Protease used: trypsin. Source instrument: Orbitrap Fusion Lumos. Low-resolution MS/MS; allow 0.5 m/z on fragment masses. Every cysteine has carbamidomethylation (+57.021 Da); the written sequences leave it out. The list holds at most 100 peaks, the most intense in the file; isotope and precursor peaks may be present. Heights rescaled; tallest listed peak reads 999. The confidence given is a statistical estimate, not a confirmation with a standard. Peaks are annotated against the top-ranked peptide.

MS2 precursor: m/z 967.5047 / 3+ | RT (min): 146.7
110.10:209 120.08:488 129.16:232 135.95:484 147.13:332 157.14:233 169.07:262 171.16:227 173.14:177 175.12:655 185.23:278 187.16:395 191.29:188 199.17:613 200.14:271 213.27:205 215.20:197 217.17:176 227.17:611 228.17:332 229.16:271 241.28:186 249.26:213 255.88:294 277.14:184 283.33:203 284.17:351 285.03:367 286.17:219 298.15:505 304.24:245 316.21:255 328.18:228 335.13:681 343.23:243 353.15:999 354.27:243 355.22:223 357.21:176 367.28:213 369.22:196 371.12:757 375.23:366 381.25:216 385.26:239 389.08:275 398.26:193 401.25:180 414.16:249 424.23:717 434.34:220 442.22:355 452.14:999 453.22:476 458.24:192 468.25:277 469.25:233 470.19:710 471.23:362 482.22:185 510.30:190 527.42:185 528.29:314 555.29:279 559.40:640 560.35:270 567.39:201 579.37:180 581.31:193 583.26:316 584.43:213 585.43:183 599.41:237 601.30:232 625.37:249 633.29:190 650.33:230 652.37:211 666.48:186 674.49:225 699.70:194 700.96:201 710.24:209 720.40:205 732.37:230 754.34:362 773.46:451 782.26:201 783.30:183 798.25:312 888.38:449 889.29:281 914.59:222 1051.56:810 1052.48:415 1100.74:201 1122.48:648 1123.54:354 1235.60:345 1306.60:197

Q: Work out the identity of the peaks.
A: 135.95 [Y immonium]; 157.14 [y1-H2O]; 175.12 [y1]; 284.17 [b3]; 304.24 [y2]; 353.15 [b4-H2O]; 354.27 [b4-H2O iso1]; 357.21 [y3-H2O]; 371.12 [b4]; 375.23 [y3]; 470.19 [b5]; 555.29 [a6]; 559.40 [y5]; 560.35 [y5 iso1]; 583.26 [b6]; 732.37 [b15-H2O²⁺]; 754.34 [b8]; 773.46 [y7]; 798.25 [b16²⁺]; 888.38 [y8]; 889.29 [y8 iso1]; 1051.56 [y9]; 1052.48 [y9 iso1]; 1122.48 [y10]; 1123.54 [y10 iso1]; 1235.60 [y11]; 1306.60 [y12]

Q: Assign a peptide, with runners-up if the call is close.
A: [-17.0265]-QATSVINGIEADVVTLALAYDVDAIAER
Estimated confidence: 99%

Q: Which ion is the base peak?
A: m/z 353.15 corresponds to b4-H2O, i.e. the first 4 residues (QATS), charge 1+ after loss of water.

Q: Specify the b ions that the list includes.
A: b3, b4, b5, b6, b8 and b16.

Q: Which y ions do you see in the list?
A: y1, y2, y3, y5, y7, y8, y9, y10, y11 and y12.